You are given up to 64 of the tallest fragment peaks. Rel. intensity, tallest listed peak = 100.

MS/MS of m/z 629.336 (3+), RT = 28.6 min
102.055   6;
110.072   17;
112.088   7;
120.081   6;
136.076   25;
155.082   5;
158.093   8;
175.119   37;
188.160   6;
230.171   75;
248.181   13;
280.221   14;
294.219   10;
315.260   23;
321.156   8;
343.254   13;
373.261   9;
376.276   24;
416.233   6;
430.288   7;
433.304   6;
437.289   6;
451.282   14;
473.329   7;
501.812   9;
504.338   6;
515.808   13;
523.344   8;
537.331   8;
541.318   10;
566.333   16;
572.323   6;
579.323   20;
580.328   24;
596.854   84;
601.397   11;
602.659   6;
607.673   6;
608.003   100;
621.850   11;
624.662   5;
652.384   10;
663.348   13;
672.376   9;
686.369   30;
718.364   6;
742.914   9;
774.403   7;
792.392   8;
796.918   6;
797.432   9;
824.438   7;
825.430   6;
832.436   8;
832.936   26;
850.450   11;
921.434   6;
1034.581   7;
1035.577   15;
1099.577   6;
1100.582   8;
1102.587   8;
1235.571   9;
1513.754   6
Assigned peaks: y1 +R at 175.12, b1^2 +[+229.1629]-K[+229.1629] at 294.22, b3^2 +WQ at 451.28, b4^2 +E at 515.81, b5^2 +E at 580.33, b7^2 +M[+15.9949]E at 718.36, y1-17 at 158.09, y2-17 at 321.16, y5-64 at 663.35, y6-64 at 792.39, y7-64 at 921.43, y9-64 at 1235.57, precursor-64^3 at 608.00, imm E at 102.06, imm R-17 at 112.09, imm Y at 136.08, intact tag at 230.17
Assignment: [+229.1629]-K[+229.1629]WQEEM[+15.9949]ELYR (confidence 99%)
Elemental formula: C79[13C]8H134N18[15N]2O24S; Monoisotopic mass: 1884.9810 Da; Explained intensity: 40%; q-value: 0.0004; Protein match: Apolipoprotein A-I (APOA1, P02647); Neutral mass: 1884.986 Da; Residues whose order the peaks leave open: W2-Q3, M6-E7, L8-Y9

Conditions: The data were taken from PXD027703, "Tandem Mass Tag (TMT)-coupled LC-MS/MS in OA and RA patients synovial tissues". The specimen is from Homo sapiens. Recorded for this sample: run type: fraction series; material: synovial tissue; mixed groups: rheumatoid arthritis pools and osteoarthritis pools; extract: high pH reversed-phase peptide fraction. Enzyme: trypsin. Instrument: Q Exactive (fragmentation by HCD).